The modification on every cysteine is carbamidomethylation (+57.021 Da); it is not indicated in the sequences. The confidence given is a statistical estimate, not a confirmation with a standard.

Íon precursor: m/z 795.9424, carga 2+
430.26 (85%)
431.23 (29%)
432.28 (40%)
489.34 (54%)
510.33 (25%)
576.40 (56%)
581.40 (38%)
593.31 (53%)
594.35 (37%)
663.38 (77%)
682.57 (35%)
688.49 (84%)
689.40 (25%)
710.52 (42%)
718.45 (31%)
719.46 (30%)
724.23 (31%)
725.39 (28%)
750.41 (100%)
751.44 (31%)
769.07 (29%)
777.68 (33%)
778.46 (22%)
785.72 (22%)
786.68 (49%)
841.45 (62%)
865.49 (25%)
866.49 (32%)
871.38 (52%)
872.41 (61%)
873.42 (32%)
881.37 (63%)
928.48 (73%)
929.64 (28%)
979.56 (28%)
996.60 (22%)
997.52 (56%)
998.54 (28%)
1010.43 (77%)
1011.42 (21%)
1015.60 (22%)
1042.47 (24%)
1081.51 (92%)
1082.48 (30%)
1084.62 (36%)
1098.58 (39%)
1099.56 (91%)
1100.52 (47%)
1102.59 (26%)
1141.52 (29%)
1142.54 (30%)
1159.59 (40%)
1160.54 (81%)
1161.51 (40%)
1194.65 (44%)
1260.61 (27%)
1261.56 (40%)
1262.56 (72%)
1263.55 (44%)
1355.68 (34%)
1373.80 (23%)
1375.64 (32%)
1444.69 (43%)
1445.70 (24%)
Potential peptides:
- GLLLLAEMSSSGTLAK - firm, 99%
Mods: none
Molecular formula: C69H123N17O23S
Theoretical neutral mass: 1589.8698 Da
Backbone bonds with an ion: 12 of 15
Protein match: Uridine 5'-monophosphate synthase (KP509_27G060200, A0A8T2RIA9)
Residues whose order the peaks leave open: G1-L4
Fragment matches:
y_4+ 432.28
y_5+ 489.34
b_5+ 510.33
y_6+ 576.40
b_6+ 581.40
y_7+ 663.38
b_7+ 710.52
y_8+ 750.41
y_8+ isotope 751.44
precursor-H2O++ 786.68
b_8+ 841.45
y_9+ 881.37
b_9+ 928.48
b_9+ isotope 929.64
b_10-H2O+ 997.52
b_10-H2O+ isotope 998.54
y_10+ 1010.43
y_10+ isotope 1011.42
b_10+ 1015.60
y_11+ 1081.51
y_11+ isotope 1082.48
b_11+ 1102.59
b_12-H2O+ 1141.52
b_12+ 1159.59
y_12+ 1194.65
b_13+ 1260.61
b_14-H2O+ 1355.68
b_14+ 1373.80
b_15+ 1444.69
b_15+ isotope 1445.70

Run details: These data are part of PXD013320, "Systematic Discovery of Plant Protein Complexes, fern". Sampled organism(s): Ceratopteris richardii. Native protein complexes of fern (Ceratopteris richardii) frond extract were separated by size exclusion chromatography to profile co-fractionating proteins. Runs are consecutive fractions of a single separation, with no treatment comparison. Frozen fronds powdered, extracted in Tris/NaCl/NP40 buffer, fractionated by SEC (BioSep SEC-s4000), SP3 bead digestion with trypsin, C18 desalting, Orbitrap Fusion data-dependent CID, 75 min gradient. Experimental condition: run type: fraction series; material: frond extract; extract: native extract, size exclusion chromatography. The protease here was trypsin. The data come from Orbitrap Fusion. Low-resolution MS/MS; allow 0.5 m/z on fragment masses.